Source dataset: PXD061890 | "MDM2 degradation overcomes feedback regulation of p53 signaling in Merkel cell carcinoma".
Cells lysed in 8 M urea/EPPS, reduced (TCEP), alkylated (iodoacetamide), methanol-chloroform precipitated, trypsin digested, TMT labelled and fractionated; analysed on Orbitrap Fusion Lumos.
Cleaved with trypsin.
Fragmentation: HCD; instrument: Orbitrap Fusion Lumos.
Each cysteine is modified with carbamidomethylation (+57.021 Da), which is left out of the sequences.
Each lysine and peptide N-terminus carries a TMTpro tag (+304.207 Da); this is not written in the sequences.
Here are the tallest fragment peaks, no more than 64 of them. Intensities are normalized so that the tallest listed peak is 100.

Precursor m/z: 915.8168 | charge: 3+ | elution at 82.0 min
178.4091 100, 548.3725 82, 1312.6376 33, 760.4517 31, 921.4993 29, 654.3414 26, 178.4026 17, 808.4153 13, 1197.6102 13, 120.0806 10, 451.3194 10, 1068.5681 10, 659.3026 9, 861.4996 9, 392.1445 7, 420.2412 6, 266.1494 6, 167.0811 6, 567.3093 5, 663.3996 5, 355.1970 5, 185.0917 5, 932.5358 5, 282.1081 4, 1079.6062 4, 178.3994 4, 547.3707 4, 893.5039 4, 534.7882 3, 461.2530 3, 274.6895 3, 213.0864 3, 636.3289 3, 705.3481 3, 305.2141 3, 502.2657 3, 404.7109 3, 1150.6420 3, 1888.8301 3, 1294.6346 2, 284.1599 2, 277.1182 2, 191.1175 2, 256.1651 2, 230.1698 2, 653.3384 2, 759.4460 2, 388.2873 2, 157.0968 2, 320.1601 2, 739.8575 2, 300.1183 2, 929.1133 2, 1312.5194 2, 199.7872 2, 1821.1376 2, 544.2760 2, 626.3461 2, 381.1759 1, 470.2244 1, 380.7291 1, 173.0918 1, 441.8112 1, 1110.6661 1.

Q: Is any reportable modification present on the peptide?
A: No, there is none to report.

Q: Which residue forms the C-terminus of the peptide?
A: Lysine, written K.

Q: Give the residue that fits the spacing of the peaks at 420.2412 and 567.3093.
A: Observed 147.0681, residue mass 147.0684, matched to phenylalanine (F).

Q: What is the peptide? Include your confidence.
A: DFSPGLFEDPSVAFATPDPK
How sure: 99%
Other candidates: none found

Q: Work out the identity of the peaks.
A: 120.0806 is imm. F, 157.0968 is internal SP-CO, 167.0811 is internal SP-H2O, 173.0918 is internal AT, 185.0917 is internal SP, 213.0864 is internal DP, 266.1494 is internal PSV-H2O, 274.6895 is y2(2+), 277.1182 is internal FE, 282.1081 is internal DPS-H2O, 284.1599 is internal PSV, 300.1183 is internal DPS, 305.2141 is intact tag, 320.1601 is internal FAT, 355.1970 is internal SPGL, 380.7291 is y4(2+), 392.1445 is internal FED, 420.2412 is b1, 451.3194 is y1, 502.2657 is internal PSVAF, 544.2760 is internal PGLFE, 548.3725 is y2, 567.3093 is b2, 626.3461 is a3, 636.3289 is b3-H2O, 654.3414 is b3, 659.3026 is internal PGLFED, 663.3996 is y3, 760.4517 is y4, 808.4153 is b5, 861.4996 is y5, 893.5039 is a6, 921.4993 is b6, 932.5358 is y6, 1068.5681 is b7, 1079.6062 is y7, 1150.6420 is y8, 1197.6102 is b8, 1294.6346 is b9-H2O, 1312.6376 is b9